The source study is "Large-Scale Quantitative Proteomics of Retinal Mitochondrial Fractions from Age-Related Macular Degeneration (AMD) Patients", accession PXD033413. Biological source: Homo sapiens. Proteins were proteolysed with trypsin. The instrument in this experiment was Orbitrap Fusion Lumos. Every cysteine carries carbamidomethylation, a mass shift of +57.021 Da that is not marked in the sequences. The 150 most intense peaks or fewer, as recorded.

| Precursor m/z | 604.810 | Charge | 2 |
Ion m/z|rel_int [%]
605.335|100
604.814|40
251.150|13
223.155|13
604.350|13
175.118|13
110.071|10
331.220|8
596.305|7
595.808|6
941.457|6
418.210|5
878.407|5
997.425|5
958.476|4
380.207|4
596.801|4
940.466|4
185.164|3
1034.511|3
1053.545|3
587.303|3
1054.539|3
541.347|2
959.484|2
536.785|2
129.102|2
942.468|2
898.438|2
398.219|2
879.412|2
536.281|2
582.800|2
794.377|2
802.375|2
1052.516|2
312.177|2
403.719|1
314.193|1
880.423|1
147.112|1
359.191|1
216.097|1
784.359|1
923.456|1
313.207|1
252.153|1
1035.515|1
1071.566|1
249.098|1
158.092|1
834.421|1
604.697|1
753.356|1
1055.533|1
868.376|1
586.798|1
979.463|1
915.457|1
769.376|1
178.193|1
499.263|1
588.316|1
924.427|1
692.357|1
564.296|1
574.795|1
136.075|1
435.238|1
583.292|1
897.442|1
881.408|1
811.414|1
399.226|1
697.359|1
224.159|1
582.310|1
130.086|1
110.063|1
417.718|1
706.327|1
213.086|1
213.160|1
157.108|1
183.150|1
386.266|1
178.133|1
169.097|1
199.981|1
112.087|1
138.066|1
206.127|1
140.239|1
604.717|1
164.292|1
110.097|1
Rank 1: HLFTTYDRR (0.99)
Mods: none; Elemental formula: C54H81N17O15; Calculated mass: 1207.6098 Da; Matched intensity: 47%; Bond coverage: 6 of 8; Source protein: Retinol-binding protein 3 (RBP3, P10745); Residues: 505-513; Taxon: Homo sapiens; Neutral mass: 1207.605 Da
Peaks accounted for: y1 (175.118), y2 (331.220), y6 (811.414), y7 (958.476), y8 (1071.566), y8(2+) (536.281), b2 (251.150), b3 (398.219), b4 (499.263), b7 (878.407), b8 (1034.511), y1-18 (157.108), y1-17 (158.092), y2-17 (314.193), y5-18 (692.357), y6-17 (794.377), y7-18 (940.466), y7-17 (941.457), y8-18 (1053.545), b3-18 (380.207), b5-18 (582.310), a2 (223.155), precursor-18(2+) (595.808), precursor-17(2+) (596.305), precursor(2+) (604.814), imm H (110.071), imm R-17 (112.087), imm Y (136.075), a2 13C (224.159), b2 13C (252.153), b3 13C (399.226), y8(2+) 13C (536.785), b7 13C (879.412), b7 13C2 (880.423), y7-17 13C (942.468), y7 13C (959.484), b8 13C (1035.515)